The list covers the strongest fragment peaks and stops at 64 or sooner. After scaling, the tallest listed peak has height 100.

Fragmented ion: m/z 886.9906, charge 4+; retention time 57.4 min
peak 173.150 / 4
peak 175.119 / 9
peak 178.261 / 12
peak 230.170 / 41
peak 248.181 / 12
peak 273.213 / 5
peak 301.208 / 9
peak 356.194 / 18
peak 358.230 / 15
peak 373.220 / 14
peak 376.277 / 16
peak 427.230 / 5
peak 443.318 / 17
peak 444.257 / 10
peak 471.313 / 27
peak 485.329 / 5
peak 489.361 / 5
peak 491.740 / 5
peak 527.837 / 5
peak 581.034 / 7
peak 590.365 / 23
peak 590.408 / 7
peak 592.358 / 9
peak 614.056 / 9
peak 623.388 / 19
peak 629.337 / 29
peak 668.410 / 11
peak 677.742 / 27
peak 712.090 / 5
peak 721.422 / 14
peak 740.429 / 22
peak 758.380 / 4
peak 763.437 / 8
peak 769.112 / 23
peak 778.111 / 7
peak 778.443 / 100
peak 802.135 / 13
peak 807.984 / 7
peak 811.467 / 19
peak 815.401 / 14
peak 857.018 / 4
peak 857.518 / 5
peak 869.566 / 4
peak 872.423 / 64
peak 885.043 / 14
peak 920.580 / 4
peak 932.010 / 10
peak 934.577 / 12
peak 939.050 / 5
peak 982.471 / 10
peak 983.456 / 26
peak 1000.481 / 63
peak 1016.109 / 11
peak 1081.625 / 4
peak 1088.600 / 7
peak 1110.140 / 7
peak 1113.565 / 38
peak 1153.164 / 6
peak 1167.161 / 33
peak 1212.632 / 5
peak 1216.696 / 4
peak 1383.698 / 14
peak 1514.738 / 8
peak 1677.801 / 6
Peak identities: 175.119 y1 | 230.170 cleaved tag | 273.213 a1 | 301.208 b1 | 356.194 y3-NH3 | 358.230 b2 | 373.220 y3 | 427.230 y4-NH3 | 443.318 a3 | 444.257 y4 | 471.313 b3 | 491.740 y10-H2O++ | 527.837 b6++ | 590.365 b10+++ | 592.358 b7++ | 623.388 b11+++ | 629.337 y6 | 677.742 b12+++ | 721.422 b13+++ | 740.429 b14+++ | 758.380 y7 | 778.443 b15+++ | 811.467 b16+++ | 815.401 y8 | 872.423 y9 | 885.043 b10++ | 934.577 b11++ | 982.471 y10-H2O | 983.456 y10-NH3 | 1000.481 y10 | 1016.109 b12++ | 1081.625 b13++ | 1110.140 b14++ | 1113.565 y11 | 1167.161 b15++ | 1212.632 y12 | 1216.696 b16++ | 1383.698 y14 | 1514.738 y15 | 1677.801 y16
Likeliest peptide: [+229.1629]-AGIPK[+229.1629]EEVK[+229.1629]EVYMGNVIQGGEGQAPTR
Confidence: almost certain, 99%
Modified residues: a TMT 6/10/11-plex tag on the N-terminus, a TMT 6/10/11-plex tag on K5 and a TMT 6/10/11-plex tag on K9
Monoisotopic mass: 3543.9328 Da
Mass error: +0.1 ppm
Stretches of unproven order: P4-E6, V8-E10, G22-Q23, P25-T26

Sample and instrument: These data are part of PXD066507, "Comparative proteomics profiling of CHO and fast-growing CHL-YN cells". Taxon: Cricetulus griseus. Sample conditions: tmt channels: CHO-K1-IgG cells, CHL-YN-IgG cells, lung tissue (triplicates); fraction: 12. The enzyme used for digestion was trypsin. Instrument = Orbitrap Fusion Lumos; fragmentation = HCD.